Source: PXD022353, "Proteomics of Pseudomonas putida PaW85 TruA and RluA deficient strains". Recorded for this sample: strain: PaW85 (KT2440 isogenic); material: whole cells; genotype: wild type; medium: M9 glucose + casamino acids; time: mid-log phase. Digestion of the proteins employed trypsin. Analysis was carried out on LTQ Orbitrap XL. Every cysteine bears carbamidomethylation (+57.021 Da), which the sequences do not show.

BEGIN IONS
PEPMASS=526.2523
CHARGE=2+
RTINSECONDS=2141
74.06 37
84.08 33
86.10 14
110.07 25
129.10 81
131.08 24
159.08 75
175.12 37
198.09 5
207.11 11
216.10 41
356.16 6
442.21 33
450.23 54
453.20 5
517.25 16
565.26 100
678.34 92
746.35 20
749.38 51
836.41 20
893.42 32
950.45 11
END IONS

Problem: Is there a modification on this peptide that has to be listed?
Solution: Modifications to report: none.

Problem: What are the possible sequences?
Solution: TGGSALDSSTR - 99%

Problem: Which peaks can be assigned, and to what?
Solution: 565.26 -> y5, 678.34 -> y6, 159.08 -> b2, 450.23 -> y4, 749.38 -> y7, 216.10 -> b3, 74.06 -> a1, 175.12 -> y1, 893.42 -> y9, 131.08 -> a2, 836.41 -> y8, 517.25 -> precursor-H2O²⁺, 86.10 -> immonium L/I, 950.45 -> y10, 356.16 -> b5-H2O, 198.09 -> b3-H2O

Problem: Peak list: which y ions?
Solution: y1, y4, y5, y6, y7, y8, y9 and y10.